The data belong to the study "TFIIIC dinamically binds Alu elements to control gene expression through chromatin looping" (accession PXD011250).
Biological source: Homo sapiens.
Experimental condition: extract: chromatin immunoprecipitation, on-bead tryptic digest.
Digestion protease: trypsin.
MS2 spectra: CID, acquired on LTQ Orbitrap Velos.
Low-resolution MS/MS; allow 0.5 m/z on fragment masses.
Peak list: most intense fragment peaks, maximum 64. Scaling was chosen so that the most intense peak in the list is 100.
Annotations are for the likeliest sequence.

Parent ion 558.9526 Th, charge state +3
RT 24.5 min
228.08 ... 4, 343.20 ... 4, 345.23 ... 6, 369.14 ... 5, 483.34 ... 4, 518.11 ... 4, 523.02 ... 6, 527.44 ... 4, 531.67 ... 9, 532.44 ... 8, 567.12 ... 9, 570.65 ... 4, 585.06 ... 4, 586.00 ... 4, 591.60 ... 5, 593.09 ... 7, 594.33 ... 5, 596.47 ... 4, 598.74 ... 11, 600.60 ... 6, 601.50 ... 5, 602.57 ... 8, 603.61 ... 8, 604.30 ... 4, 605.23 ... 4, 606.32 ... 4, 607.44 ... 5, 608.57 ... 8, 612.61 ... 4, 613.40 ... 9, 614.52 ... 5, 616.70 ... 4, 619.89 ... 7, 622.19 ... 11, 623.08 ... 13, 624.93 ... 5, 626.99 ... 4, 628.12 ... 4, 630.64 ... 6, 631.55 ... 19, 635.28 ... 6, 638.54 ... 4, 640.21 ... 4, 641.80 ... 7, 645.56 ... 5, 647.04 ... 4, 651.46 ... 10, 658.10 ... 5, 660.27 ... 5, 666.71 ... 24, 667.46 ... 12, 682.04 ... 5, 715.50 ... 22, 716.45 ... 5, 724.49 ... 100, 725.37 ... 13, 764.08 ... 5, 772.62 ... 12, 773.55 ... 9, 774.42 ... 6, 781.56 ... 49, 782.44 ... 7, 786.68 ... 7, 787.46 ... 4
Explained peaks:
  651.46 y5
  531.67 y9++
  567.12 y10++
  631.55 y11++
  666.71 y12++
  724.49 y13++
  781.56 y14++
  228.08 b2
  343.20 b3
  613.40 b6
  715.50 y13-H2O++
  772.62 y14-H2O++
Sequence: LNDAQAPKADN(deam)KFNK 45%; LNDAQAPKADNKFN(deam)K 45%
Species: Staphylococcus aureus | Precursor neutral mass: 1673.836 Da